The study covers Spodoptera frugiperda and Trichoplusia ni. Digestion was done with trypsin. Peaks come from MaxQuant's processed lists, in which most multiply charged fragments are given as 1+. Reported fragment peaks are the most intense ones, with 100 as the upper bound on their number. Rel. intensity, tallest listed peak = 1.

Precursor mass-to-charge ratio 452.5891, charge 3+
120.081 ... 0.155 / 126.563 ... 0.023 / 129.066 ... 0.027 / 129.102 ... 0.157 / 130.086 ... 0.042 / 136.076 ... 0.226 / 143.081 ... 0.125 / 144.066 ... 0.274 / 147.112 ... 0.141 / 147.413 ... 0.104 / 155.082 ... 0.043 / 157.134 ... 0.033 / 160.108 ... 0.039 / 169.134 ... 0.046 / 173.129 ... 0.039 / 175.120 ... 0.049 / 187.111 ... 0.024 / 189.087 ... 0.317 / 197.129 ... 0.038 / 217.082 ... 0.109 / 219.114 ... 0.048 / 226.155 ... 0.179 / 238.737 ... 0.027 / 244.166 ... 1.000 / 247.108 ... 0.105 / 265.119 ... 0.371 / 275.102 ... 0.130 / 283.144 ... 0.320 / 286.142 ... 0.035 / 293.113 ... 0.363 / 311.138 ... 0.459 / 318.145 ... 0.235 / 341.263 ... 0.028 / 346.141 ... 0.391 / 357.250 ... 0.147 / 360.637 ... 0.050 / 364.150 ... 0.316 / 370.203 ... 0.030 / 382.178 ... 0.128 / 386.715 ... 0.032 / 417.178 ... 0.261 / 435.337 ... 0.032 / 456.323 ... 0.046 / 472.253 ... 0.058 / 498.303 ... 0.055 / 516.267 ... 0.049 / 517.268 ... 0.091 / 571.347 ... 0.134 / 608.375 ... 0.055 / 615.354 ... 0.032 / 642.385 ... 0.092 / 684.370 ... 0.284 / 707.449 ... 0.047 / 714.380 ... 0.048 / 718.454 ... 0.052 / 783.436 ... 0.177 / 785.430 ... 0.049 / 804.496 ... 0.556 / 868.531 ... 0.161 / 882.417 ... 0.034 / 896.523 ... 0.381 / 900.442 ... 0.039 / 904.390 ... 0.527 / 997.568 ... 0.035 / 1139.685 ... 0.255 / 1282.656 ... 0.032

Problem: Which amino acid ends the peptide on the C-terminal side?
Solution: Lysine [K].

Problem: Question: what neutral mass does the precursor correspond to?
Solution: With 1.00728 as the proton mass, (m/z − 1.00728) × 3 = 1354.745 Da.

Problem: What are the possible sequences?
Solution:
  DTVRLEADVLPK (0.99)

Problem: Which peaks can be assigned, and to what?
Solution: 129.102 -> y1-H2O+; 130.086 -> y1-NH3+; 147.112 -> y1+; 189.087 -> a2+; 217.082 -> b2+; 226.155 -> y2-H2O+; 244.166 -> y2+; 286.142 -> internal-ADV; 357.250 -> y3+; 456.323 -> y4+; 472.253 -> b4+; 498.303 -> internal-VRLE; 571.347 -> y5+; 642.385 -> y6+; 714.380 -> b6+; 785.430 -> b7+; 900.442 -> b8+; 1139.685 -> y10+

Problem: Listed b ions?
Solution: b2, b4, b6, b7 and b8.

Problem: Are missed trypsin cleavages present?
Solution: The missed-cleavage count is 1, with no cut after R4.

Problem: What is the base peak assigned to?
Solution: Ion: y2+. m/z: 244.166. Corresponds to the last 2 residues (PK), charge 1+.

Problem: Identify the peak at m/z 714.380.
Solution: Ion b6+ is the peak at m/z 714.380: the first 6 residues (DTVRLE), charge 1+.